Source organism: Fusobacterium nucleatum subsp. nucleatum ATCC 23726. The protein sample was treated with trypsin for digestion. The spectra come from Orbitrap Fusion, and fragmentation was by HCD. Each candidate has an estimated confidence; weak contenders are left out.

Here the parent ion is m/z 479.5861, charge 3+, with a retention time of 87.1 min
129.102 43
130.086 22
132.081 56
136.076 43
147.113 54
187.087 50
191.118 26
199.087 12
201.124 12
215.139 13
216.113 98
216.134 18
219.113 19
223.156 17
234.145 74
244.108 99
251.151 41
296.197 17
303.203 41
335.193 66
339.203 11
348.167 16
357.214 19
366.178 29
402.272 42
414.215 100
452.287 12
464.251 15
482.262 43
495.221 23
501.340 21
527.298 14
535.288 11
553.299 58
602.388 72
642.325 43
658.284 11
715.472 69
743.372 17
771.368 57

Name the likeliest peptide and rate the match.
YLHLDEIAFTSK (99%)

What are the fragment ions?
y1 +K = 147.113, y2 +S = 234.145, y3 +T = 335.193, y4 +F = 482.262, y5 +A = 553.299, b3 +YLH = 414.215, b4 +L = 527.298, b5 +D = 642.325, b6 +E = 771.368, y1-H2O = 129.102, y1-NH3 = 130.086, y2-H2O = 216.134, y4-H2O = 464.251, y5-H2O = 535.288, a6 = 743.372, int(AF-CO) = 191.118, int(AF) = 219.113, int(LH-CO) = 223.156, int(LH) = 251.151, int(HLD) = 366.178, int(HLDE) = 495.221, imm Y = 136.076
Likely interfering peptide: GWITVVGVK (2+), giving b2 = 244.108, y3 = 303.203, y4 = 402.272, y5 = 501.340, y6 = 602.388, y7 = 715.472